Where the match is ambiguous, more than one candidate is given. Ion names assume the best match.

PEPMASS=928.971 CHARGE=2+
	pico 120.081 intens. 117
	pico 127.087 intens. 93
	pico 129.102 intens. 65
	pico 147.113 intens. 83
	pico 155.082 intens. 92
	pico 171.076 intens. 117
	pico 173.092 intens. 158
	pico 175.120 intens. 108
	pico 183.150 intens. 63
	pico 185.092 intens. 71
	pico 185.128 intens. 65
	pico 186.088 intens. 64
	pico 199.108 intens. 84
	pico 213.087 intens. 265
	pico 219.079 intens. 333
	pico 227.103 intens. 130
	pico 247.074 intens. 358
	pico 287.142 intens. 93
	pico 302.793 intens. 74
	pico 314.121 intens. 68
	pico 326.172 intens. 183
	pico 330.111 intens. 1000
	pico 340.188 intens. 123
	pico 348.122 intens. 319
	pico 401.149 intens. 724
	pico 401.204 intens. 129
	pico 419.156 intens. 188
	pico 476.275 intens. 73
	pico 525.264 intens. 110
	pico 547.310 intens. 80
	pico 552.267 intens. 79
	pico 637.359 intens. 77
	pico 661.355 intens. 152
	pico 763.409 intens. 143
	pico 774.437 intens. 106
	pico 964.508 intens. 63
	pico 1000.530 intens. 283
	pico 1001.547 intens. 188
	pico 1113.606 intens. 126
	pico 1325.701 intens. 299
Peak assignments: y1 +K = 147.113, y4 +SLE = 476.275, y5 +A = 547.310, y6 +N = 661.355, y7 +L = 774.437, y9 +PE = 1000.530, y10 +L = 1113.606, y12 +PD = 1325.701, b2 +DM = 247.074, b3 +T = 348.122, b4 +A = 419.156, y1-H2O = 129.102, b3-H2O = 330.111, b4-H2O = 401.149, a2 = 219.079, int TA-H2O = 155.082, int TA = 173.092, int PD-CO = 185.092, int AL = 185.128, int NA = 186.088, int PE-CO = 199.108, int PD = 213.087, int PE = 227.103, int LPD = 326.172, int LPE = 340.188, int ASLE = 401.204, int PELNA = 525.264, int PDLPE = 552.267
First choice: DMTALPDLPELNASLEK (high, 99%)
Elemental formula: C80H133N19O29S
Explained intensity: 83%
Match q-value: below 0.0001
Protein match: Exported amino acid deaminase (PMI2149, B4F1F9)
Location: 374-390
Measured neutral mass: 1855.927 Da

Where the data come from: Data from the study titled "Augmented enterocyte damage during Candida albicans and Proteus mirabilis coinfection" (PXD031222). Organisms in this study: Candida albicans and Proteus mirabilis HI4320. The study asks why coinfection of enterocytes with Candida albicans and Proteus mirabilis causes more host cell damage than either microbe alone. For proteomics, P. mirabilis was grown in plain cell culture medium (KBM) or in Candida-conditioned KBM (CCM) for 5 h. Bacterial pellets (proteome) and supernatants (secretome) were analysed to compare hemolysin HpmA abundance. Experimental condition: strain: HI4320; medium: KBM cell culture medium; treatment: none (unconditioned medium); time: 5 h. The peptides result from digestion with trypsin. Acquired on Q Exactive HF.